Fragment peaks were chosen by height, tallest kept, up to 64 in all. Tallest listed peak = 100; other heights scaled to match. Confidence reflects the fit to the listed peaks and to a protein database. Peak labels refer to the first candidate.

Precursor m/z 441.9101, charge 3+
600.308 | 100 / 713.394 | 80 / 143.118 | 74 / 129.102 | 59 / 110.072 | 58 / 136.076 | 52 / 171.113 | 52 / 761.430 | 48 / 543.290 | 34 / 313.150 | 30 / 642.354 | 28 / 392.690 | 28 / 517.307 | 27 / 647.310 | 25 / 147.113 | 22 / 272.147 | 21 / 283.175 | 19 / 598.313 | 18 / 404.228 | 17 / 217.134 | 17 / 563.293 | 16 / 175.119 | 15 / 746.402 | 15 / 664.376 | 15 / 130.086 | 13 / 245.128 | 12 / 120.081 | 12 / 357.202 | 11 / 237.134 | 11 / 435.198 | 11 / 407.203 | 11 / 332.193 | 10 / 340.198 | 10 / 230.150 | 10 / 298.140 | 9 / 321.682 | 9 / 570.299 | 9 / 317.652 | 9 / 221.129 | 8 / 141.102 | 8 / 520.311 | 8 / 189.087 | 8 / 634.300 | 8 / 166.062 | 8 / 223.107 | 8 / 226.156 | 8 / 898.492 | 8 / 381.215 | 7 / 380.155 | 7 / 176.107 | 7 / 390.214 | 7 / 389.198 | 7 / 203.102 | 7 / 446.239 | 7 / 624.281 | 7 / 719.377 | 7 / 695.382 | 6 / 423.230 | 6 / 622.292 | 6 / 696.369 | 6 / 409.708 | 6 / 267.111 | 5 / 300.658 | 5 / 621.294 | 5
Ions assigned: {"175.119": "y1 +R", "404.228": "y4 +SAA", "517.307": "y5 +I", "664.376": "y6 +F", "761.430": "y7 +P", "381.215": "y7^2+", "898.492": "y8 +H", "598.313": "y11^2+ +PAE", "226.156": "b2 +KP", "563.293": "b5 +AEH", "298.140": "PAE internal", "435.198": "PAEH internal", "110.072": "immonium H", "120.081": "immonium F"}
Interpretation: KPAEHPFISAAR (secure)
Bond coverage: 8 of 11
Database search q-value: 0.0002
Order not shown by the fragments: A3-E4, S9-A11

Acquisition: Proteins were subjected to digestion with trypsin. Fragmentation | HCD.